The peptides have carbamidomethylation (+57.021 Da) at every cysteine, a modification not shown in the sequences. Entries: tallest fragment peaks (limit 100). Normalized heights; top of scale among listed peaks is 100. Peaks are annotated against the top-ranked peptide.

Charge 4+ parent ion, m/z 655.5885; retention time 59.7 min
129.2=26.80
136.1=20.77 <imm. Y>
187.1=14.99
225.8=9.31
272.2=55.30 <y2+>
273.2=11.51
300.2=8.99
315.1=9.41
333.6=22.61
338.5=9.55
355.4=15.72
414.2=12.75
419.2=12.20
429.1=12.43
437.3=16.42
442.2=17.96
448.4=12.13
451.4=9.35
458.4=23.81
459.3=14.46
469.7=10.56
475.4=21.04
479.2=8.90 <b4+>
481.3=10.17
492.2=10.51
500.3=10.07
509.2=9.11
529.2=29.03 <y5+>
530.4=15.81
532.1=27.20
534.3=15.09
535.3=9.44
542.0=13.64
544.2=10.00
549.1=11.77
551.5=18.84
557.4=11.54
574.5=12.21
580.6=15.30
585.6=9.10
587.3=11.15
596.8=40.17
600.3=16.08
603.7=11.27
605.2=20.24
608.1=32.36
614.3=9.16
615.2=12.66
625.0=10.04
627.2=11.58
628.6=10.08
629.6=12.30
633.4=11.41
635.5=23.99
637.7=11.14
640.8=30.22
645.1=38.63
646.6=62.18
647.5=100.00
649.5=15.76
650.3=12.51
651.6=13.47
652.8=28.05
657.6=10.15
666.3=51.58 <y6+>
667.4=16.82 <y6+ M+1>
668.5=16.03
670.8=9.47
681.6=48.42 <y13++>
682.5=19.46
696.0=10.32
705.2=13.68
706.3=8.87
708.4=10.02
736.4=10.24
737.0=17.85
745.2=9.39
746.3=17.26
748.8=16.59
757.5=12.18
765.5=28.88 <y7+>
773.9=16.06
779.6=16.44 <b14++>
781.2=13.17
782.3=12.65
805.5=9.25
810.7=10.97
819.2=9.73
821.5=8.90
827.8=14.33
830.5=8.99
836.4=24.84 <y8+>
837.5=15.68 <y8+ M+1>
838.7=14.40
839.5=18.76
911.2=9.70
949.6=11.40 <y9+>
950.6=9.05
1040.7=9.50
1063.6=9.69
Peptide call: [Carbamyl]-LKGHTNSYGEQGIELLAVHAGEPR (likely)
Neutral mass: 2618.325 Da

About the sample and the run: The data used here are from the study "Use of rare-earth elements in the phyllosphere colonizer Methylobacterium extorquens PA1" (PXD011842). Species: Methylorubrum extorquens PA1. The sample: strain: PA1; material: bacterial cells; setting: in planta (Arabidopsis thaliana phyllosphere). Digestion of the proteins employed trypsin. Peptides were fragmented with HCD and the spectra were recorded on Orbitrap Fusion. Fragment tolerance: 0.5 m/z.